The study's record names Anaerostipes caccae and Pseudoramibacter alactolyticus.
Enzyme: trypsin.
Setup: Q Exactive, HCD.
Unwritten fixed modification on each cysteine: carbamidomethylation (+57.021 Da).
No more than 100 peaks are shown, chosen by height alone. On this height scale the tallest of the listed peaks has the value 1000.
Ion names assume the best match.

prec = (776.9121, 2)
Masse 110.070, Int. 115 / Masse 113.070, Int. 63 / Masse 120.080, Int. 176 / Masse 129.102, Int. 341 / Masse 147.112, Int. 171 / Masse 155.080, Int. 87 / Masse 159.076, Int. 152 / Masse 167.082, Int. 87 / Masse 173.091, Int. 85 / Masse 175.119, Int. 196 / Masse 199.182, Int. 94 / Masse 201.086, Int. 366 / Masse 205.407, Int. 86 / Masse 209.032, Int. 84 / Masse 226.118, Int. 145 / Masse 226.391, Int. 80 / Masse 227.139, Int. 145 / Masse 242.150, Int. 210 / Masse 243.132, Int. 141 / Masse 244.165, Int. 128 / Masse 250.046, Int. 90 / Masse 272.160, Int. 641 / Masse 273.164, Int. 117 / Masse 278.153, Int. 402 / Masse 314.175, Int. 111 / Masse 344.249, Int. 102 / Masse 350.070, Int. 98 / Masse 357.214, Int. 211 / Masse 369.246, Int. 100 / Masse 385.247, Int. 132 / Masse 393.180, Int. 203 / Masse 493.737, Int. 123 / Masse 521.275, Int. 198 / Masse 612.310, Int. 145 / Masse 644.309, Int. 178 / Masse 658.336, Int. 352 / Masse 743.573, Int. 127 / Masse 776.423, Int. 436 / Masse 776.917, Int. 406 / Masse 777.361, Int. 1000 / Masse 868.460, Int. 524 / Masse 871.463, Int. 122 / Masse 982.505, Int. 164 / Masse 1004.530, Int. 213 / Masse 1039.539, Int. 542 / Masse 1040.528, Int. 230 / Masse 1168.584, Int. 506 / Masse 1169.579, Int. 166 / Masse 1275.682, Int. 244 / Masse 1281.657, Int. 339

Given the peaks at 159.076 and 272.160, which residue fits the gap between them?
The observed gap, 113.084, agrees with the residue mass of leucine or isoleucine (L/I), 113.084.

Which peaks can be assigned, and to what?
- y1, 147.11
- y2, 278.15
- y3, 393.18
- y4, 521.28
- y5, 658.34
- y7, 868.46
- y8, 982.51
- y9, 1039.54
- y10, 1168.58
- y11, 1281.66
- b2, 159.08
- b3, 272.16
- b4, 385.25
- b12, 1275.68
- y1-H2O, 129.10
- a3, 244.17
- int(LE), 243.13
- Imm-H, 110.07
- b3 M+1, 273.16
- y10 M+1, 1169.58

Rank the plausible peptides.
#1 TGILEGNPLHKDMK, very strong, 99%